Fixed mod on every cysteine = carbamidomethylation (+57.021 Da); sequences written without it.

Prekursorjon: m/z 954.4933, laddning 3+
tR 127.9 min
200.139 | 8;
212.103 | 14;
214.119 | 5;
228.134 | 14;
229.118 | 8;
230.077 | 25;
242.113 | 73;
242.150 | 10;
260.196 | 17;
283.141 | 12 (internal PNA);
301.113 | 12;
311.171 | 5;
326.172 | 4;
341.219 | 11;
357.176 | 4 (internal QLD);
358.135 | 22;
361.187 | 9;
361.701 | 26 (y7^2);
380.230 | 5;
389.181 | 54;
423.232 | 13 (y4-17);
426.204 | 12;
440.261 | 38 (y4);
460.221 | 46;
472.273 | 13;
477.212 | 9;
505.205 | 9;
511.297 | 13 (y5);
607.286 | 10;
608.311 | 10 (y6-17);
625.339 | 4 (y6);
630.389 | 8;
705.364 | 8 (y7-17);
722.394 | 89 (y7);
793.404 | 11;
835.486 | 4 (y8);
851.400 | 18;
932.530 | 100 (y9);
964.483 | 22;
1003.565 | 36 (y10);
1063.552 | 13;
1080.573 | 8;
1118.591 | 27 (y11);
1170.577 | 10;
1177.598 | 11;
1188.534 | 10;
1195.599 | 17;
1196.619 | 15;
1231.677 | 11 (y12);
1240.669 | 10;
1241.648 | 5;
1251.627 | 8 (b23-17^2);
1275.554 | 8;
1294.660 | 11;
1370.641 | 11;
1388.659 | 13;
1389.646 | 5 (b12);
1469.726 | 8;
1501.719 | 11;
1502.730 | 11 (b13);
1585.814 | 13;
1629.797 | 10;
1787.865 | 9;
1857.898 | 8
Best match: [Carbamyl]-AQFAFESDLHSLLQLDAPIPNAPPAR
Confidence: doubtful

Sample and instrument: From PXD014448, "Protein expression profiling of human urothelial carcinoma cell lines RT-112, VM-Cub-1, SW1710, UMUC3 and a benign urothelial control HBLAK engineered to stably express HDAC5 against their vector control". Species of origin: Homo sapiens. Experimental condition: strain: VM-CUB-1; material: cultured cells; genotype: HDAC5 overexpression (lentiviral); health: urothelial carcinoma; medium: DMEM GlutaMAX with 10% fetal calf serum. The protein sample was treated with trypsin for digestion. Spectra were acquired by HCD fragmentation; the instrument was Q Exactive.